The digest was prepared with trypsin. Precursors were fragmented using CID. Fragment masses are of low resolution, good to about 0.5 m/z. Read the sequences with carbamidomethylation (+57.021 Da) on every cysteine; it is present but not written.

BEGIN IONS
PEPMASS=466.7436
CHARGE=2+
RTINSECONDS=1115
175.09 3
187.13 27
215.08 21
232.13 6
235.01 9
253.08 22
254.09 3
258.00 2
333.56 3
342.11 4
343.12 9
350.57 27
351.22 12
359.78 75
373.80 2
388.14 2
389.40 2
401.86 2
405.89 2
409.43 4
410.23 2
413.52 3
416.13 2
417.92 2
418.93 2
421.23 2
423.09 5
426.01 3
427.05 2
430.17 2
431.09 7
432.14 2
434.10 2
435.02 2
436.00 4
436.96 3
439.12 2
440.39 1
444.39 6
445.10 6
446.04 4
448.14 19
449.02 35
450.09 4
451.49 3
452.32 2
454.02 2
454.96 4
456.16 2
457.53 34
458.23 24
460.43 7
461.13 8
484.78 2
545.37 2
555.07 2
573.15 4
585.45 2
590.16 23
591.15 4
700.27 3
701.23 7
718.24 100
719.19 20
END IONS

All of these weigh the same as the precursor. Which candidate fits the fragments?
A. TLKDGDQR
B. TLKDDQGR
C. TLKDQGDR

It's B: TLKDDQGR. Matching the b and y ions to the spectrum gives 10 for A, 12 for B and 8 for C.

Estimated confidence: high, 99%
Fragment annotation: 175.09 is y1 | 187.13 is a2 | 215.08 is b2 | 232.13 is y2 | 342.11 is y3-H2O | 343.12 is b3 | 350.57 is y6-H2O²⁺ | 359.78 is y6²⁺ | 430.17 is a4 | 457.53 is p-H2O²⁺ | 590.16 is y5 | 591.15 is y5 13C | 700.27 is y6-H2O | 718.24 is y6 | 719.19 is y6 13C